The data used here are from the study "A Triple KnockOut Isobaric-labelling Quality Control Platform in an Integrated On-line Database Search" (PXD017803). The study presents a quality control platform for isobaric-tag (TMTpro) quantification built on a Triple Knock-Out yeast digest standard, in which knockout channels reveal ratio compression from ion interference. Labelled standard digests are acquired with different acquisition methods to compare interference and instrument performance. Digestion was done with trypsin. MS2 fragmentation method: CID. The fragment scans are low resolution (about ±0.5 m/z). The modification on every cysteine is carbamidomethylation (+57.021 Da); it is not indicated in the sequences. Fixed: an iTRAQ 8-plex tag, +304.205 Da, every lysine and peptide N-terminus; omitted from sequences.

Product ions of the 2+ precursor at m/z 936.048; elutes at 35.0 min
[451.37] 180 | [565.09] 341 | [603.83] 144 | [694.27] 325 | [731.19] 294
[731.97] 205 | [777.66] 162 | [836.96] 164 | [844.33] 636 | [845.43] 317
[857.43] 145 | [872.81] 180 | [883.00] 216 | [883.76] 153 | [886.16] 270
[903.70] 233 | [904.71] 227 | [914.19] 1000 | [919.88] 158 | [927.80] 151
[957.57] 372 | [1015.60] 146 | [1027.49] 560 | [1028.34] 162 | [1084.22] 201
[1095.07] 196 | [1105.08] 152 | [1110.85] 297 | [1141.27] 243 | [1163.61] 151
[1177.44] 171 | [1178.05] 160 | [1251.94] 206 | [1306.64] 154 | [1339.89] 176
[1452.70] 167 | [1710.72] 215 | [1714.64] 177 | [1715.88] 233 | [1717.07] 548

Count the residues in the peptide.
Length: 11 residues.

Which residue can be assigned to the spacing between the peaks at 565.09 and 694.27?
A gap of 129.18 fits glutamate (E), residue mass 129.04.

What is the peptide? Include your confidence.
NLAQLLGYENK (near certain, 99%)

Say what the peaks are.
451.37,y1
565.09,y2
694.27,y3
731.19,b4
844.33,b5
845.43,b5+i
857.43,y4
914.19,y5
927.80,p-NH3^2
957.57,b6
1027.49,y6
1028.34,y6+i
1177.44,b8
1306.64,b9
1452.70,y10

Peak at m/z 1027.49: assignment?
m/z 1027.49 corresponds to y6, i.e. the last 6 residues (LGYENK), charge 1+.

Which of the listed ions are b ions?
b4, b5, b6, b8 and b9.

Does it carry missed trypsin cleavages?
None were missed.

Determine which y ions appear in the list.
y1, y2, y3, y4, y5, y6 and y10.